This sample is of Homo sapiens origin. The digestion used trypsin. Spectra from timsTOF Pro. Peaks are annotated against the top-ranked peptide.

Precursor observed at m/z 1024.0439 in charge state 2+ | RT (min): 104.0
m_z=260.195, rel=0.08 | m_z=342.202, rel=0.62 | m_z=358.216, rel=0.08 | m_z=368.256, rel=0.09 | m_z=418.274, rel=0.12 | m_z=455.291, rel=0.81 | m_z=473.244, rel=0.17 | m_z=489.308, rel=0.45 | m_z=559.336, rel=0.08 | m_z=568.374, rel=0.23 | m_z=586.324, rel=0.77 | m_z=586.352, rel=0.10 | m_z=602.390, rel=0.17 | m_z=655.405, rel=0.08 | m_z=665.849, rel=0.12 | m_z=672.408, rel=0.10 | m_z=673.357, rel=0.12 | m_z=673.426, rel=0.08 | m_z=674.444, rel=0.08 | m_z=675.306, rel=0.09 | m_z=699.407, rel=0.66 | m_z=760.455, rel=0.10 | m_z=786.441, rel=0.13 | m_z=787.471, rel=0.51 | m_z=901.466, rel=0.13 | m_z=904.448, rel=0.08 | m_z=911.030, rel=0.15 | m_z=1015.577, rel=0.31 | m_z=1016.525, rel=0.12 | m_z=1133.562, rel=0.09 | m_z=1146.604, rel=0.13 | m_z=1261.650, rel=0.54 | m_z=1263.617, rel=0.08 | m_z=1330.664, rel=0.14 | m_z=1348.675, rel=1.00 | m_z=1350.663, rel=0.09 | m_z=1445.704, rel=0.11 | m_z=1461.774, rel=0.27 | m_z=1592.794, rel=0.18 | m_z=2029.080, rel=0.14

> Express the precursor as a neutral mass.
2046.073 Da; that is (m/z − 1.00728) times 2.

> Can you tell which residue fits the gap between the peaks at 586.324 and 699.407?
Spacing 113.083 -> leucine or isoleucine (L/I), residue mass 113.084.

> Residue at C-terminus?
It is lysine (K).

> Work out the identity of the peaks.
m/z 260.195: y2 +LK
m/z 418.274: y4 +GT
m/z 489.308: y5 +A
m/z 602.390: y6 +I
m/z 673.426: y7 +A
m/z 787.471: y8 +N
m/z 1015.577: y10 +DI
m/z 1146.604: y11 +M
m/z 1261.650: y12 +D
m/z 1348.675: y13 +S
m/z 1461.774: y14 +L
m/z 1592.794: y15 +M
m/z 342.202: b3 +DIL
m/z 455.291: b4 +L
m/z 586.324: b5 +M
m/z 699.407: b6 +L
m/z 786.441: b7 +S
m/z 901.466: b8 +D
m/z 1445.704: b13
m/z 655.405: y7-H2O
m/z 1330.664: y13-H2O
m/z 665.849: y13-H2O^2+
m/z 358.216: int LLM

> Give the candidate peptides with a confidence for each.
DILLMLSDMDINAIAGTLK (99%)

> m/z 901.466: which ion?
The annotation at m/z 901.466 is b8, which stands for the first 8 residues (DILLMLSD), charge 1+.

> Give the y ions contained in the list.
y2, y4, y5, y6, y7, y8, y10, y11, y12, y13, y14 and y15.

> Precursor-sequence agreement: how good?
The expected m/z is 1024.0443, making the error -0.4 ppm.